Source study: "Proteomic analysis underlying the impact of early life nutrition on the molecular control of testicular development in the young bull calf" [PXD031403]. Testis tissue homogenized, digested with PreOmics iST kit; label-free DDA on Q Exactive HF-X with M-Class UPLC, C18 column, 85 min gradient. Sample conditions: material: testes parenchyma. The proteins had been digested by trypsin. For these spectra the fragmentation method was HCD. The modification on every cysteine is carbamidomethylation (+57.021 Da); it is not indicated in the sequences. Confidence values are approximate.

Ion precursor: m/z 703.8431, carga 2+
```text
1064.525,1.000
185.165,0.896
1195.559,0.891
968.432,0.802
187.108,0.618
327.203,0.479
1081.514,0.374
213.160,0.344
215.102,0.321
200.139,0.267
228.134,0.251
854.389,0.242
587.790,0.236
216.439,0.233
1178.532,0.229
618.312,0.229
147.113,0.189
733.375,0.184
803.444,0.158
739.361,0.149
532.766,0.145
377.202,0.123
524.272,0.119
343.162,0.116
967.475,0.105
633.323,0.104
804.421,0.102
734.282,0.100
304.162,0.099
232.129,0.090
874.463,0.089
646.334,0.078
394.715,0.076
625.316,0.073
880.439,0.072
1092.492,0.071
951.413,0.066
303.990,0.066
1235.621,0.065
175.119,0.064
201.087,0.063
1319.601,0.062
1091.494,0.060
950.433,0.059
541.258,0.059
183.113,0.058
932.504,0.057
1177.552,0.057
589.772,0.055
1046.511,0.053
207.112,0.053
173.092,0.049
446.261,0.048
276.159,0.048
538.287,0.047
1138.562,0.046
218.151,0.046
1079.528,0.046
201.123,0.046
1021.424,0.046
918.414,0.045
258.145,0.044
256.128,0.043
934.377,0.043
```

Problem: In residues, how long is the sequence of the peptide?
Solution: 13 amino acid residues.

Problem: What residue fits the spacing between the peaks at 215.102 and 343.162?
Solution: gap=128.060; residue=glutamine (Q); residue mass=128.059

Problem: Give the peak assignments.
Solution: {"y_1": 147.113, "y_2": 218.151, "y_4": 446.261, "y_6": 646.334, "y_7": 733.375, "y_8": 880.439, "y_9": 967.475, "y_10": 1064.525, "y_10 2+": 532.766, "b_2": 215.102, "b_3": 343.162, "y_2-H2O": 200.139, "y_2-NH3": 201.123, "y_10-H2O": 1046.511, "y_11-H2O 2+": 587.790, "a_2": 187.108}

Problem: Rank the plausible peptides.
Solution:
* DVQPSFSAEDIAK - 99%
Likely interfering peptide: VINLNDNTFTEK (2+), giving b_2 213.160, b_3 327.203, y_3 377.202, y_4 524.272, y_5 625.316, y_6 739.361, y_7 854.389, y_8 968.432, y_9 1081.514, y_10 1195.559